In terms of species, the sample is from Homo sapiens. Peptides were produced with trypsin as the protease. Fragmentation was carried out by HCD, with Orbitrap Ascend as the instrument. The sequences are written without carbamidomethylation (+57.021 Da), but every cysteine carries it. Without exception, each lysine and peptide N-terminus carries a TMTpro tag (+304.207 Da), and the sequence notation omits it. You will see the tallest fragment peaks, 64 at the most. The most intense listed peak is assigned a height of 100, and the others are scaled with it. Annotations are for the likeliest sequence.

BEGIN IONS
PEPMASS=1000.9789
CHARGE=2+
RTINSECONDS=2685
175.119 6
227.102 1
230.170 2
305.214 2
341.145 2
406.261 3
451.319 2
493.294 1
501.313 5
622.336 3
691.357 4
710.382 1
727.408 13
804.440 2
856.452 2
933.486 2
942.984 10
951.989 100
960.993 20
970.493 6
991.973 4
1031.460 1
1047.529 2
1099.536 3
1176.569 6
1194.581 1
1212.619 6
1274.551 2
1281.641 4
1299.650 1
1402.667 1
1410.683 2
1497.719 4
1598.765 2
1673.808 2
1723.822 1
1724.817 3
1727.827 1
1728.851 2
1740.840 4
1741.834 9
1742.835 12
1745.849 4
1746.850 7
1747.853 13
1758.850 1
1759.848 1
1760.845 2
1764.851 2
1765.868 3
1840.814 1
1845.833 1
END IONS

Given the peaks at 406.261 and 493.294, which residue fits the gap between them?
Observed difference: 87.033. Matching residue: serine (S). Residue mass: 87.032.

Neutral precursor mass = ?
The value is 1999.943 Da, the product of (m/z − 1.00728) and 2.

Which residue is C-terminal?
It is arginine (R).

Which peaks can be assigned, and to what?
175.12 y1
227.10 internal-EP
305.21 whole tag
341.15 internal-NEP
406.26 b1
493.29 b2
501.31 y4
622.34 b3
691.36 b4-H3PO4
710.38 y6-NH3
727.41 y6
804.44 b5-H3PO4
856.45 y7
933.49 b6-H3PO4
951.99 precursor-H3PO4(2+)
970.49 y8
991.97 precursor-H2O(2+)
1031.46 b6
1047.53 b7-H3PO4
1099.54 y9
1176.57 b8-H3PO4
1212.62 y10
1274.55 b8
1281.64 y11-H3PO4
1402.67 b10-H3PO4
1410.68 y12-H3PO4
1497.72 y13-H3PO4
1728.85 b13-H3PO4

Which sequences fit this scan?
{"TSES[Phospho]LENEPENLVR": "secure, 99%"}

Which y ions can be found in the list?
y1, y4, y6, y7, y8, y9 and y10.